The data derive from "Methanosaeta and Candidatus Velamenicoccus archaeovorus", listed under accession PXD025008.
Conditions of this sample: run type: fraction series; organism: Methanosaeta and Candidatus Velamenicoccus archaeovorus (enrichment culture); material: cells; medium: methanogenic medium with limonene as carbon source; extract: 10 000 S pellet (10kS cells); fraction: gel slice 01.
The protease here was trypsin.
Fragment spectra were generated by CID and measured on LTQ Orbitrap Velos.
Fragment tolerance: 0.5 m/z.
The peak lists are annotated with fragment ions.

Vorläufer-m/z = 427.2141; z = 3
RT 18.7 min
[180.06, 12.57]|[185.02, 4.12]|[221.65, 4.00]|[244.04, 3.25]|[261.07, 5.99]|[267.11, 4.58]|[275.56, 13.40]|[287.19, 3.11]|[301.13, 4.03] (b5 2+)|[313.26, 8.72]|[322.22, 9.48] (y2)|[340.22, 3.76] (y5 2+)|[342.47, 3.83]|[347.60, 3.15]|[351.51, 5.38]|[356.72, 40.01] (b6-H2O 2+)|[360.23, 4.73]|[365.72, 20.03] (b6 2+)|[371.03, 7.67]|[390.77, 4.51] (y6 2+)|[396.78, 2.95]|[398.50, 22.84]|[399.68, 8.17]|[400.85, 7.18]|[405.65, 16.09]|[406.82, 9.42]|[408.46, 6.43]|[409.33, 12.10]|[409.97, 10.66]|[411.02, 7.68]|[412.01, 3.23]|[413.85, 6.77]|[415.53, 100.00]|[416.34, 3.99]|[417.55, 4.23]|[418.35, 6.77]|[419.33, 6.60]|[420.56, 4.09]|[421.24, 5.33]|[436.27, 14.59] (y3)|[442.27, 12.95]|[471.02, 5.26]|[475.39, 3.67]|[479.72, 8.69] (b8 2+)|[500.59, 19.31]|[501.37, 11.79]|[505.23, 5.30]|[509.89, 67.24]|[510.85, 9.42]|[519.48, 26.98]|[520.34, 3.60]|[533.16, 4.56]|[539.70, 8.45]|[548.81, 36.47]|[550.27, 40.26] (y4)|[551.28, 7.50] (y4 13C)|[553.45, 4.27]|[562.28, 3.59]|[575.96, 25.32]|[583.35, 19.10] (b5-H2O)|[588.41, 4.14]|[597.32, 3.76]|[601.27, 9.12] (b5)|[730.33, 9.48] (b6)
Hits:
- KIEETENNFR [confident]
PTMs: none
Mass error: +0.0 ppm
Matched intensity: 25%
Bonds covered: 5 of 9
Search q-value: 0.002
Residues the ladder does not order: K1-E4, F9-R10